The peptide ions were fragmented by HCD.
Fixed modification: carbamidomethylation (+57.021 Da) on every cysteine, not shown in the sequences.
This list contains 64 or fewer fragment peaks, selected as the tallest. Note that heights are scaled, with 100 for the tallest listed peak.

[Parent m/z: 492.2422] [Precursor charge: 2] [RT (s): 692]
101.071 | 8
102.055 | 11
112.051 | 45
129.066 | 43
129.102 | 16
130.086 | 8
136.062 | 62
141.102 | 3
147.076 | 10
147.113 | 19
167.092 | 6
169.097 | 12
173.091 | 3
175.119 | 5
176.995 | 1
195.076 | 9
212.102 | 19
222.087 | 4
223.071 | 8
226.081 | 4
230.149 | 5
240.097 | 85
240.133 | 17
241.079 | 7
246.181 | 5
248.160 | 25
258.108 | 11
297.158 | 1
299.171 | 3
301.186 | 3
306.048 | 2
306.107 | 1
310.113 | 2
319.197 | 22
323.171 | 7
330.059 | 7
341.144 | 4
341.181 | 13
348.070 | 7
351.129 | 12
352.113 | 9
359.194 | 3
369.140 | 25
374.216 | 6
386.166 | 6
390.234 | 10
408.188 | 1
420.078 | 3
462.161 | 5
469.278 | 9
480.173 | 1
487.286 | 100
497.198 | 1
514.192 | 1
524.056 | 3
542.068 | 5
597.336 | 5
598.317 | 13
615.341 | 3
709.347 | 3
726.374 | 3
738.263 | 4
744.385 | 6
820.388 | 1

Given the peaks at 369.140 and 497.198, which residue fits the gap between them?
The spacing of 128.058 matches glutamine (Q), whose residue mass is 128.059.

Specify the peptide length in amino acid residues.
Length: 9 residues.

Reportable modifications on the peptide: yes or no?
Yes, the peptide is modified: cyclisation to pyroglutamate on the N-terminus.

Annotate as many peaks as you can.
147.113 y1+, 248.160 y2+, 319.197 y3+, 390.234 y4+, 487.286 y5+, 615.341 y6+, 744.385 y7+, 240.097 b2+, 369.140 b3+, 497.198 b4+, 129.102 y1-H2O+, 130.086 y1-NH3+, 230.149 y2-H2O+, 301.186 y3-H2O+, 469.278 y5-H2O+, 597.336 y6-H2O+, 598.317 y6-NH3+, 299.171 y6-H2O++, 726.374 y7-H2O+, 222.087 b2-H2O+, 223.071 b2-NH3+, 351.129 b3-H2O+, 352.113 b3-NH3+, 480.173 b4-NH3+, 212.102 a2+, 341.144 a3+, 141.102 internal PA-CO, 169.097 internal PA, 173.091 internal AT, 240.133 internal PAA, 258.108 internal QE, 341.181 internal PAAT, 386.166 internal QEQ, 101.071 Imm-Q, 102.055 Imm-E

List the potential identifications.
(-17.03)-QQEQPAATK [99%]

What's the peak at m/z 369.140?
At m/z 369.140: b3+, corresponding to the first 3 residues (QQE), charge 1+.